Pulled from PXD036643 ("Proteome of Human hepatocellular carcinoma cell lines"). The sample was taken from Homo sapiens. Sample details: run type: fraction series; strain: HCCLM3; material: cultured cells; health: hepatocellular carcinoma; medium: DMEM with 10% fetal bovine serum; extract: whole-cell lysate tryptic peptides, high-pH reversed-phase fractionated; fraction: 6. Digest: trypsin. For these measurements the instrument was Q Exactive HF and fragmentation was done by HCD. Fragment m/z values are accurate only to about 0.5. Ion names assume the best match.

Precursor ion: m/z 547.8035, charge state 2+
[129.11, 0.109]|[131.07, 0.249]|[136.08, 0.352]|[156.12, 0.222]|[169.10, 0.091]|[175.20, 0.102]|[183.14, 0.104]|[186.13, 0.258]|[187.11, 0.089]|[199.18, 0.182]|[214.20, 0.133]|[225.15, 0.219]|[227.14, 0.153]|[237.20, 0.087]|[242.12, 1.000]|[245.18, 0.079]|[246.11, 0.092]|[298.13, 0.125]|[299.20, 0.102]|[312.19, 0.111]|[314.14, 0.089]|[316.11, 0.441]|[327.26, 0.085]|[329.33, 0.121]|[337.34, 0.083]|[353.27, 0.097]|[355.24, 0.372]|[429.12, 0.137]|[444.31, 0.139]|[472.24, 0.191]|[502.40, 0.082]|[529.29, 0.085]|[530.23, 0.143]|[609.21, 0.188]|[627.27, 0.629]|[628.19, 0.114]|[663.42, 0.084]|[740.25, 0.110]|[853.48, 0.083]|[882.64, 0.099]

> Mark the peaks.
{"y1 +H": 156.12, "y2 +C[Carbamidomethyl]": 316.11, "y3 +L": 429.12, "y4 +T": 530.23, "y5 +P": 627.27, "y5^2+": 314.14, "y6 +I": 740.25, "y7 +I": 853.48, "b2 +LQ": 242.12, "b3 +I": 355.24, "y2-H2O": 298.13, "b2-NH3": 225.15, "a2": 214.20, "a3": 327.26, "y5 isotope": 628.19}

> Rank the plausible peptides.
1. LQIIPTLC[Carbamidomethyl]H - 99%